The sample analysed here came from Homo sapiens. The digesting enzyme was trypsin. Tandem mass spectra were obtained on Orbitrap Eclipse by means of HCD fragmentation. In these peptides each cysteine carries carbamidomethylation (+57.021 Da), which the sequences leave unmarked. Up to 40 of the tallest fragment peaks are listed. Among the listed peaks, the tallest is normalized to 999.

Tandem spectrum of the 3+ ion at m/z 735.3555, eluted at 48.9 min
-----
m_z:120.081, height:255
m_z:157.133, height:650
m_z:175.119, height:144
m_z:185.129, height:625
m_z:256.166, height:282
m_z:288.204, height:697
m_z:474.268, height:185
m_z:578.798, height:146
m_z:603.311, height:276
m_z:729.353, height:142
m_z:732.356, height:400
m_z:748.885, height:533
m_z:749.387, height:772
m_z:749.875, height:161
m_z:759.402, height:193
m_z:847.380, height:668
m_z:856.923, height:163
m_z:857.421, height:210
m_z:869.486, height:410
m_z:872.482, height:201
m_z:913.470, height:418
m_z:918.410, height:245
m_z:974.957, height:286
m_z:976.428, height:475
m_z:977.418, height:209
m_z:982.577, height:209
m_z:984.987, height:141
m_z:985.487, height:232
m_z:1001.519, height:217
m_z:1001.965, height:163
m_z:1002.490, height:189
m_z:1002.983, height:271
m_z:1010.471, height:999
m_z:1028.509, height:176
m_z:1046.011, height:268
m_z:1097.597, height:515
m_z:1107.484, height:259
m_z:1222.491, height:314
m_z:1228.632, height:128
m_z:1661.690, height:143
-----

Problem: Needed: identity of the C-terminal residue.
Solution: R, arginine.

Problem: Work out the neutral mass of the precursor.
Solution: Using (m/z − 1.00728) × 3, the mass is 2203.045 Da.

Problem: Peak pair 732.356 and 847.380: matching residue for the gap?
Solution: The residue mass of aspartate (D) is 115.027, which matches the gap of 115.024.

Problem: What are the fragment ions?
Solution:
175.12  y1
288.20  y2
474.27  y4
603.31  y5
732.36  y6
847.38  y7
976.43  y8
1222.49  y10
918.41  y15++
974.96  y16++
1010.47  y17++
185.13  b2
256.17  b3
869.49  b8
982.58  b9
1097.60  b10
1228.63  b11
1001.97  y17-NH3++
157.13  a2
729.35  precursor-H2O+++

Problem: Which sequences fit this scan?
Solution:
* ALALSRQEIDMEDEEADLR - 0.99

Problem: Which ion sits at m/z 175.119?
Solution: The peak at m/z 175.119 comes from y1, that is, the last residue (R), charge 1+.

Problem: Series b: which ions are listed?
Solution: b2, b3, b8, b9, b10 and b11.

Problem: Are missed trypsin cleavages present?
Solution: 1, C-terminal to R6.